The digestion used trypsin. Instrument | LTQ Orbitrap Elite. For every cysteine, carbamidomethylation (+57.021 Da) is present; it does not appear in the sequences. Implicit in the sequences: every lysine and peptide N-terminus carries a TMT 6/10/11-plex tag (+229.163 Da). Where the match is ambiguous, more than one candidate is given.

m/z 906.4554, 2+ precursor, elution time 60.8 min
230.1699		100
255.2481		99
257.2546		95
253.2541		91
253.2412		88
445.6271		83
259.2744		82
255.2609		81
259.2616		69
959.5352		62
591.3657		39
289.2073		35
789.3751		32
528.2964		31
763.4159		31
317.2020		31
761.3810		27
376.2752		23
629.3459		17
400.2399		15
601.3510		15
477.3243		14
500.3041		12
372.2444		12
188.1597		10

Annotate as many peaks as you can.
{"y1": 376.2752, "y2": 477.3243, "y3": 591.3657, "y5": 763.4159, "y7": 959.5352, "b1": 317.2020, "b2-CH4SO": 400.2399, "b3-CH4SO": 528.2964, "b4-CH4SO": 629.3459, "b5-CH4SO": 789.3751, "a1": 289.2073, "cleaved tag": 230.1699}

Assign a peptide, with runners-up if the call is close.
SM[+15.9949]QTCPVGDNTK, 99%

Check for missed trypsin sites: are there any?
No site was missed.

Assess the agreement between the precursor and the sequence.
Calculation gives m/z 906.4552, hence an error of +0.2 ppm.

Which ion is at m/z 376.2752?
The identity of the m/z 376.2752 peak is y1: the last residue (K), charge 1+.